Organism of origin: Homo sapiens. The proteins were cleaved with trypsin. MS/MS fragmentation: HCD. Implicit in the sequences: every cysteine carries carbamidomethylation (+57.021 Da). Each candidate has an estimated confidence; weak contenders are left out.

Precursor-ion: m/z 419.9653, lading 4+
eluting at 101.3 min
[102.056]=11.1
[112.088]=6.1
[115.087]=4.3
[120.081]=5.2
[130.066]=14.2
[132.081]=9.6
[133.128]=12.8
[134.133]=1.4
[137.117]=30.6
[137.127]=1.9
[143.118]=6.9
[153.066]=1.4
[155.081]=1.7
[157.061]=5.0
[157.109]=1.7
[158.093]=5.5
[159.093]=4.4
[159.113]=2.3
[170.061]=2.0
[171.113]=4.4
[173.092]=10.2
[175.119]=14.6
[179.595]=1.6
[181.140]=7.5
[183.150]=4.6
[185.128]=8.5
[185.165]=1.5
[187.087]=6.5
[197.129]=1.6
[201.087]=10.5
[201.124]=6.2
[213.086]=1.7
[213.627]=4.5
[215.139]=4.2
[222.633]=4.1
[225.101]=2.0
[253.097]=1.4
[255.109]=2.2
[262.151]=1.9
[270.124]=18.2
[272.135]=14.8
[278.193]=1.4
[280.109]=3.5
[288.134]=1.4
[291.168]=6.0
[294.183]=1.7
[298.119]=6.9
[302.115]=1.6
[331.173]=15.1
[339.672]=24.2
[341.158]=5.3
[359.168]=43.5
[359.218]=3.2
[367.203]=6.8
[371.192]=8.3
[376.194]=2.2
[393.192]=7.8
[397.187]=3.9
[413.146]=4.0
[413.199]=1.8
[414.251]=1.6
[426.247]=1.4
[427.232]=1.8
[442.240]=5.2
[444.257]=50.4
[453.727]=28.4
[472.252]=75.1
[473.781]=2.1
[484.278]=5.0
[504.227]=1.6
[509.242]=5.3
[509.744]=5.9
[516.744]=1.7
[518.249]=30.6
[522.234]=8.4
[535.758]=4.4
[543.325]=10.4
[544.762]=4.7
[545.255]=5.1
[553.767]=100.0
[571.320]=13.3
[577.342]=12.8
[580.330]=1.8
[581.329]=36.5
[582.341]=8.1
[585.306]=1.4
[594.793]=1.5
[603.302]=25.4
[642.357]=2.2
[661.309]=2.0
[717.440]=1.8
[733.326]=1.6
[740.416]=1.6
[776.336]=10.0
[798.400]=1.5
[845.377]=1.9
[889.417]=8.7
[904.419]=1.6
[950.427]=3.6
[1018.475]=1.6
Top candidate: RDSIVAELDREMSR
Est. probability: 99%
Monoisotopic mass: 1675.8312 Da
Share of listed intensity explained: 65%
Observed mass: 1675.832 Da
Ions assigned: 102.056 imm. E, 112.088 imm. R-NH3, 143.118 internal-VA-CO, 157.109 y1-H2O, 158.093 y1-NH3, 171.113 internal-VA, 173.092 internal-AE-CO, 175.119 y1, 201.087 internal-AE, 201.124 internal-SI, 255.109 b2-NH3, 262.151 y2, 272.135 b2, 331.173 a3, 339.672 y5^2, 341.158 b3-H2O, 359.168 b3, 393.192 y3, 397.187 y6^2, 444.257 a4, 453.727 y7^2, 472.252 b4, 504.227 y4-H2O, 509.242 y8-H2O^2, 509.744 y8-H2O^2+i, 518.249 y8^2, 522.234 y4, 543.325 a5, 544.762 y9-H2O^2, 545.255 y9-NH3^2, 553.767 y9^2, 571.320 b5, 594.793 y10-NH3^2, 603.302 y10^2, 642.357 b6, 661.309 y5-NH3, 776.336 y6-NH3, 889.417 y7-NH3